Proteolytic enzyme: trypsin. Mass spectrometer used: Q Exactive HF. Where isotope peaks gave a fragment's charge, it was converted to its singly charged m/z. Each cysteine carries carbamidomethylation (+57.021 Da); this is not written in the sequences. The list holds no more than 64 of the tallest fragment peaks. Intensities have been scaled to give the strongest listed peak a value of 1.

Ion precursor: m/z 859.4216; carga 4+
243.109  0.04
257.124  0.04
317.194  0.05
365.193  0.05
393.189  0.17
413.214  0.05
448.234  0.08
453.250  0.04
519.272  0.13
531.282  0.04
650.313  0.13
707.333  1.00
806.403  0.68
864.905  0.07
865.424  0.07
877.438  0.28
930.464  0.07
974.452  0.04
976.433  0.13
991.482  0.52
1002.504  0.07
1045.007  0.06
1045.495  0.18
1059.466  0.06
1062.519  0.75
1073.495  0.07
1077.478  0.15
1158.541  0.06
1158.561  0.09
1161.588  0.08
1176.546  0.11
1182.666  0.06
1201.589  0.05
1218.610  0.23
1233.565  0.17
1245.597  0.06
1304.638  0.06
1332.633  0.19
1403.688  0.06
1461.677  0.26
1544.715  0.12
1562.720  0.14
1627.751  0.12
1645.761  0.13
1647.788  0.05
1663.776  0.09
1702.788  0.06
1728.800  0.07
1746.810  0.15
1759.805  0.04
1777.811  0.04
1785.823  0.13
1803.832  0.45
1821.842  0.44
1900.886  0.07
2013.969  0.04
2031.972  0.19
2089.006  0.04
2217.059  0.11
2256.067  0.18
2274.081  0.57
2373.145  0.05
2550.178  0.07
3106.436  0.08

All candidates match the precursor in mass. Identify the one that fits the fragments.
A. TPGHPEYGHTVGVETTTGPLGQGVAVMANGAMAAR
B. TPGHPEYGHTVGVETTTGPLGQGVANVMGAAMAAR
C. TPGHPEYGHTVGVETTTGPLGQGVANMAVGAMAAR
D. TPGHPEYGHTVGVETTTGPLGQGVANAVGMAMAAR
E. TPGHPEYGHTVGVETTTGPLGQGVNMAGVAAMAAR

Option D. The b and y ions that match come to 24 for A, 25 for B, 25 for C, 28 for D and 23 for E.

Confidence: very strong, 99%
Peak assignments: {"243.109": "int GQG", "257.124": "int ANA", "317.194": "y3", "365.193": "a4", "393.189": "b4", "448.234": "y4", "453.250": "int PLGQG", "519.272": "y5", "650.313": "y6", "707.333": "y7", "806.403": "y8", "877.438": "y9", "974.452": "y10-NH3", "976.433": "b9", "991.482": "y10", "1045.007": "b21(2+)", "1045.495": "y11-NH3", "1059.466": "b10-H2O", "1062.519": "y11", "1077.478": "b10", "1158.541": "b11-H2O", "1161.588": "y12", "1176.546": "b11", "1201.589": "y13-NH3", "1218.610": "y13", "1233.565": "b12", "1304.638": "a13", "1332.633": "b13", "1403.688": "y15", "1461.677": "b14", "1544.715": "b15-H2O", "1562.720": "b15", "1645.761": "b16-H2O", "1663.776": "b16", "1746.810": "b17-H2O", "1803.832": "b18-H2O", "1821.842": "b18", "1900.886": "b19-H2O", "2013.969": "b20-H2O", "2031.972": "b20", "2089.006": "b21", "2217.059": "b22", "2256.067": "b23-H2O", "2274.081": "b23", "2373.145": "b24"}